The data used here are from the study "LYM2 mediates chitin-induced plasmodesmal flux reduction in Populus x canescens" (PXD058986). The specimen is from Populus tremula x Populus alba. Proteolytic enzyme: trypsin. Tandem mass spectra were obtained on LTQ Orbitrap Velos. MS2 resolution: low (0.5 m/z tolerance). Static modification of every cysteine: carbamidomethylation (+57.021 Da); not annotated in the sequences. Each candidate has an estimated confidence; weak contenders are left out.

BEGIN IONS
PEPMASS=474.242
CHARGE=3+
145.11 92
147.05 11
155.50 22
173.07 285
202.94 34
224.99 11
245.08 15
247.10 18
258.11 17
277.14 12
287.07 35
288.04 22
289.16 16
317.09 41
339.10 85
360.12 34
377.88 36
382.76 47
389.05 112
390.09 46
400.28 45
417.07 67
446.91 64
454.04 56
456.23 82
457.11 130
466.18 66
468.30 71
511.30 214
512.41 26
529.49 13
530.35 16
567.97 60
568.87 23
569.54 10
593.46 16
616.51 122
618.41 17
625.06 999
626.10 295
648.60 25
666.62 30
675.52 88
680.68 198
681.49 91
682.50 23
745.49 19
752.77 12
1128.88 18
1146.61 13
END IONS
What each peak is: y5 = 616.51, y6 = 745.49, y7^2 = 446.91, y9^2 = 567.97, y10^2 = 625.06, y10^3 = 417.07, y11^2 = 675.52, b2 = 173.07, b3 = 287.07, b4 = 400.28, b6^2 = 339.10, b10 = 1146.61, a2 = 145.11, y8^2 or b5-H2O = 511.30, p-H2O^3 = 468.30
Rank 1: ATNLEM[+15.9949]ENNLKK
Conf.: confident, 99%
Mods: oxidation on M6; Bond coverage: 8 of 11; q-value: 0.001; Neutral mass: 1419.704 Da; Order not shown by the fragments: N8-L10